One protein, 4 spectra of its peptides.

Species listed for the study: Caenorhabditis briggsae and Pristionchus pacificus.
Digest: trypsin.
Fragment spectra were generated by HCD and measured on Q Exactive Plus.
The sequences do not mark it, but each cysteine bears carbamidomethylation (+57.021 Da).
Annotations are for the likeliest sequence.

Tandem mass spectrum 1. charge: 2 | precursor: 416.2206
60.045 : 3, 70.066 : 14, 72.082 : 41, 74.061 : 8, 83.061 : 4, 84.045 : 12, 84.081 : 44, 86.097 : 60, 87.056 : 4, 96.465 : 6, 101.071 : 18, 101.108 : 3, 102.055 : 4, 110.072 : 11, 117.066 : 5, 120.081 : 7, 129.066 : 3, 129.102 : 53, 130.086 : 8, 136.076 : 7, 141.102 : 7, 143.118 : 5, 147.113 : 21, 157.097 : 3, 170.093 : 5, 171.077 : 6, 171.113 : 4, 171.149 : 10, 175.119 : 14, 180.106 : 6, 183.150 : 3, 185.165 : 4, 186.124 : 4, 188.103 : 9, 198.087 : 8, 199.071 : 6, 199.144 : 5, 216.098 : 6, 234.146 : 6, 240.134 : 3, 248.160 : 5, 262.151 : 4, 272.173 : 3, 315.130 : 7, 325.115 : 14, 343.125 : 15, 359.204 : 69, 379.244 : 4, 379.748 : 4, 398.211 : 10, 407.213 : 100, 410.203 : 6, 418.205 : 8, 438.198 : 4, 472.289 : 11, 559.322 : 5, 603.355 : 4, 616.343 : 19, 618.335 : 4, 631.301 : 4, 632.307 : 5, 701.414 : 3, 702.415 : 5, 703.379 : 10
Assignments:
175.119 → y1+ +R
262.151 → y2+ +S
359.204 → y3+ +P
472.289 → y4+ +L
559.322 → y5+ +S
616.343 → y6+ +G
703.379 → y7+ +S
216.098 → b2+ +QS
198.087 → b2-H2O+
199.071 → b2-NH3+
343.125 → b4-NH3+
101.071 → a1+
188.103 → a2+
407.213 → precursor-H2O++
60.045 → Imm-S
70.066 → Imm-P
84.045 → Imm-Q-NH3
86.097 → Imm-L/I
Possible peptides:
#1 QSGSLPSR (prob. 99%)

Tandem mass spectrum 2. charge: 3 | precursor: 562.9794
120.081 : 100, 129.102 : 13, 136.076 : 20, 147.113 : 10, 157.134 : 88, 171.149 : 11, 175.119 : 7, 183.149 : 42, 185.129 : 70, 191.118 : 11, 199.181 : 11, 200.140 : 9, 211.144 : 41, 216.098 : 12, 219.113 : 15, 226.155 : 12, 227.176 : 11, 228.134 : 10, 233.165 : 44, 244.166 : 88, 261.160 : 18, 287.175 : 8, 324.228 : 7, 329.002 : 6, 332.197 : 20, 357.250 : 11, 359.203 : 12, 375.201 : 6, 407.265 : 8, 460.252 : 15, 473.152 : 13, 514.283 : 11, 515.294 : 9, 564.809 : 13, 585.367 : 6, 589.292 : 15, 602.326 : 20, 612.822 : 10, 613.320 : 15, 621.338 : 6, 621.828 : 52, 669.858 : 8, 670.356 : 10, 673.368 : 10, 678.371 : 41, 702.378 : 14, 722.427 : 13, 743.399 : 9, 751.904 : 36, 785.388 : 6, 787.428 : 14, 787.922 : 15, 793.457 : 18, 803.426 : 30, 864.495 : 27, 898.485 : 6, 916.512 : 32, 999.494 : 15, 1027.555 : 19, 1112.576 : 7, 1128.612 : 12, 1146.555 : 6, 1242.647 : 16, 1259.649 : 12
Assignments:
147.113 → y1+ +K
244.166 → y2+ +P
357.250 → y3+ +L
585.367 → y5+ +EV
722.427 → y6+ +H
793.457 → y7+ +A
864.495 → y8+ +A
1027.555 → y9+ +Y
514.283 → y9++
1128.612 → y10+ +T
564.809 → y10++
1242.647 → y11+ +N
621.828 → y11++
678.371 → y12++ +L
751.904 → y13++ +F
787.428 → y14++ +A
185.129 → b2+ +LA
332.197 → b3+ +F
129.102 → y1-H2O+
226.155 → y2-H2O+
612.822 → y11-H2O++
613.320 → y11-NH3++
669.858 → y12-NH3++
743.399 → y13-NH3++
157.134 → a2+
183.149 → internal LP-CO
191.118 → internal AF-CO
200.140 → internal LN-CO
211.144 → internal LP
216.098 → internal NT
219.113 → internal AF
228.134 → internal LN
233.165 → internal FL-CO
261.160 → internal FL
375.201 → internal FLN
120.081 → Imm-F
136.076 → Imm-Y
670.356 → y12-NH3++ 13C
Possible peptides:
#1 LAFLNTYAAHEVLPK (prob. 99%)

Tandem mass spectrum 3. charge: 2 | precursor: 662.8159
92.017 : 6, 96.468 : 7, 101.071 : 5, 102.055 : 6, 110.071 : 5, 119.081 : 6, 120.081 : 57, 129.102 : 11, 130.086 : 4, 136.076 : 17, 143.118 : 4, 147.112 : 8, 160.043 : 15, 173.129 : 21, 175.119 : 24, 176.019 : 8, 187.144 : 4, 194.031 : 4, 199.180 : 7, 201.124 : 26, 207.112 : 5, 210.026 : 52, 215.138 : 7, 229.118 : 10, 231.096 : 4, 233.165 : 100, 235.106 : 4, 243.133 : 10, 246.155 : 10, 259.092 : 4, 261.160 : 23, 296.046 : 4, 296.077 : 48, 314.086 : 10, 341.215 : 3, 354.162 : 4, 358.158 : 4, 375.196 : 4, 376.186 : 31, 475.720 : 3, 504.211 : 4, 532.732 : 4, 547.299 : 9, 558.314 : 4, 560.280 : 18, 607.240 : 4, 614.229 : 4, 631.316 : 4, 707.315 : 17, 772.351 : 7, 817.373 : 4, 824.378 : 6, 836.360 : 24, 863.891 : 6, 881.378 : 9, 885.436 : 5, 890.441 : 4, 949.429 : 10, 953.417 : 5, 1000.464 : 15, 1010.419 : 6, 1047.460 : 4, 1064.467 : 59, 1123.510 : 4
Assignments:
175.119 → y1+ +R
246.155 → y2+ +A
375.196 → y3+ +E
560.280 → y5+ +GQ
707.315 → y6+ +M(+15.99)
354.162 → y6++
836.360 → y7+ +E
949.429 → y8+ +L
1064.467 → y9+ +D
532.732 → y9++
261.160 → b2+ +FI
376.186 → b3+ +D
1000.464 → y9-CH4SO+
233.165 → a2+
201.124 → internal ID-CO
215.138 → internal LE-CO
229.118 → internal ID
243.133 → internal LE
358.158 → internal DLE
101.071 → Imm-Q
102.055 → Imm-E
120.081 → Imm-F
Possible peptides:
#1 FIDLEM(+15.99)GQEAR (prob. 99%)

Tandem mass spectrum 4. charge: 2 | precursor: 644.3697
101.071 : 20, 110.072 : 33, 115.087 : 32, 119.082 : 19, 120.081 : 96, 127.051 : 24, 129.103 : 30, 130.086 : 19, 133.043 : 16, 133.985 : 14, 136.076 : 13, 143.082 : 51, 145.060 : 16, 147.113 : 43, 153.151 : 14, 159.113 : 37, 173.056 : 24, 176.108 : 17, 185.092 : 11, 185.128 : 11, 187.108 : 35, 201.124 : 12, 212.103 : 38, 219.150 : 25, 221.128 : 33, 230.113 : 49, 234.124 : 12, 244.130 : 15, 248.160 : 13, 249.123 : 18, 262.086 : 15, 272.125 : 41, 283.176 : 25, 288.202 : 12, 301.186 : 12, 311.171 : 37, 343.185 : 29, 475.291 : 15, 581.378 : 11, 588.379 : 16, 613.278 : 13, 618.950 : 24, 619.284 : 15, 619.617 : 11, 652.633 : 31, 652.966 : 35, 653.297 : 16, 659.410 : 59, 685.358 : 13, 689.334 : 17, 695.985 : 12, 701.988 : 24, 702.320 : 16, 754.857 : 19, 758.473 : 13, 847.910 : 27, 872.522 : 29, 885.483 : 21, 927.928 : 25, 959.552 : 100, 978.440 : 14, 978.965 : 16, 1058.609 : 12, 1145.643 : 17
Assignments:
147.113 → y1+ +K
248.160 → y2+ +T
475.291 → y4+ +NL
588.379 → y5+ +L
659.410 → y6+ +A
758.473 → y7+ +V
872.522 → y8+ +N
959.552 → y9+ +S
1058.609 → y10+ +V
1145.643 → y11+ +S
143.082 → b2+ +AA
230.113 → b3+ +S
129.103 → y1-H2O+
130.086 → y1-NH3+
212.103 → b3-H2O+
311.171 → b4-H2O+
115.087 → a2+
Possible peptides:
#1 AASVSNVALNLTK (prob. 99%)

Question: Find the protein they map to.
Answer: Glycerol-3-phosphate dehydrogenase (WBGene00283808, A0A8R1V394, Pristionchus pacificus).

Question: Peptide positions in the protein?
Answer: QSGSLPSR (53-60), LAFLNTYAAHEVLPK (557-571), FIDLEMGQEAR (597-607), AASVSNVALNLTK (608-620).

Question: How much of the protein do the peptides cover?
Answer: Residues covered: 47; residues in the protein: 723; coverage: 7%.